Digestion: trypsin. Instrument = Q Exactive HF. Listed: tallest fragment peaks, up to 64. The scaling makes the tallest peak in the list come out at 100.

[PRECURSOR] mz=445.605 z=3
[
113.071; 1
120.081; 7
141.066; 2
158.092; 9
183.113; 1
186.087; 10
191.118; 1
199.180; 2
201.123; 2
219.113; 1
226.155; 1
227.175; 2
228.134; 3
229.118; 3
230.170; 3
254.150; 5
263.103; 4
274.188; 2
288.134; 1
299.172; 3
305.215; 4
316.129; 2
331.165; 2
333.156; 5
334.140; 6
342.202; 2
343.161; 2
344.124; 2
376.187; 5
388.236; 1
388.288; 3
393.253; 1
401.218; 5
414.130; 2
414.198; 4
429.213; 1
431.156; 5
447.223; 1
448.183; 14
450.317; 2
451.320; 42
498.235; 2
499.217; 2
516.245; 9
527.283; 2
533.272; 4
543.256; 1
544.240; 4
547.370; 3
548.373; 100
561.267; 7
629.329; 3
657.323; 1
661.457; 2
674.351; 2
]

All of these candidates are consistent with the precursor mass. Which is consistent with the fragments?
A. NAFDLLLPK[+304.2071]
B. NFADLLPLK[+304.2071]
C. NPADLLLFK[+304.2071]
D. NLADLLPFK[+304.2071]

NAFDLLLPK[+304.2071], labeled A.

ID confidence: 99%
Ions assigned: 120.081 (immonium F), 158.092 (a2), 186.087 (b2), 191.118 (internal-AF-CO), 199.180 (internal-LL-CO), 201.123 (internal-DL-CO), 219.113 (internal-AF), 227.175 (internal-LL), 229.118 (internal-DL), 263.103 (internal-FD), 305.215 (tag ion), 316.129 (b3-NH3), 333.156 (b3), 334.140 (internal-AFD), 342.202 (internal-DLL), 376.187 (internal-FDL), 431.156 (b4-NH3), 447.223 (internal-AFDL), 448.183 (b4), 451.320 (y1), 533.272 (a5), 543.256 (b5-H2O), 544.240 (b5-NH3), 548.373 (y2), 561.267 (b5), 657.323 (b6-NH3), 661.457 (y3), 674.351 (b6)